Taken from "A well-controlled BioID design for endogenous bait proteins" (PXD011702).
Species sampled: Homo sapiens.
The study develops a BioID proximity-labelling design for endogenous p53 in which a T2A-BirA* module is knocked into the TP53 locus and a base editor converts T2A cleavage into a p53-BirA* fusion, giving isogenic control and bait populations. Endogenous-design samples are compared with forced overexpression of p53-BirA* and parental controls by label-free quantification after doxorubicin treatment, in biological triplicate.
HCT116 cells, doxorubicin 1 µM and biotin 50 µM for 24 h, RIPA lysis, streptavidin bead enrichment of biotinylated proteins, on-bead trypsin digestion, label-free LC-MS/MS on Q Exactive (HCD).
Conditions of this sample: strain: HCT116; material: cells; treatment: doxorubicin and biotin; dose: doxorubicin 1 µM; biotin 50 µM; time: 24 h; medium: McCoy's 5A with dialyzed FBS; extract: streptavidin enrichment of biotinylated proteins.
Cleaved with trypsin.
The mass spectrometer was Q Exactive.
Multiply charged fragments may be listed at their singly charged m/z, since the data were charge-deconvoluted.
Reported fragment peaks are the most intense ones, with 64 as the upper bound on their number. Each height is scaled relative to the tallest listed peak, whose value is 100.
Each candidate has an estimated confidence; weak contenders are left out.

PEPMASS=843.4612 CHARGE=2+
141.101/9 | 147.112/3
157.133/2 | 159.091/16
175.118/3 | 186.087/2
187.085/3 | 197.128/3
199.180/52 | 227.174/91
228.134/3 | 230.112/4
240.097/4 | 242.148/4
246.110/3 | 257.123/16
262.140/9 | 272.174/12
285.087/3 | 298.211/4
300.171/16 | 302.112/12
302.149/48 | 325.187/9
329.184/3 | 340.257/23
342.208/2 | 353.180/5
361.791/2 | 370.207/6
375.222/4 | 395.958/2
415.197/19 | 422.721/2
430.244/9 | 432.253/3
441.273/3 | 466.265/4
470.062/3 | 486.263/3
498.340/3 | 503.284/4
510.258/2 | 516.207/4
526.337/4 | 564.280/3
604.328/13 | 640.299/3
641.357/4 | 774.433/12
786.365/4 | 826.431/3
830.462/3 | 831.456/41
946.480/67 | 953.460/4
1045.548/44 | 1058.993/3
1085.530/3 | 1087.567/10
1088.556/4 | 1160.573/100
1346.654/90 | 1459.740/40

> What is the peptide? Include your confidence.
#1 ILLWDVDGGLTQIDK - near certain

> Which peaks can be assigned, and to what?
y11 (1160.573), b2 (227.174), y12 (1346.654), y9 (946.480), a2 (199.180), y10 (1045.548), y8 (831.456), y13 (1459.740), b3 (340.257), int LWD (415.197), W immonium (159.091), int LW (300.171), y5 (604.328), int LW-CO (272.174), y7 (774.433), int WD (302.112), y2 (262.140), b4 (526.337), int TQ (230.112), y4 (503.284), y3 (375.222), int QI (242.148), int WDVD (516.207), b5 (641.357), int GGL (228.134), y1 (147.112), a4 (498.340)

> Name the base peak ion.
m/z 1160.573 corresponds to y11, i.e. the last 11 residues (DVDGGLTQIDK), charge 1+.

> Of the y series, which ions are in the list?
y1, y2, y3, y4, y5, y7, y8, y9, y10, y11, y12 and y13.

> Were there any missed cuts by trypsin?
Missed sites: 0.

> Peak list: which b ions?
b2, b3, b4 and b5.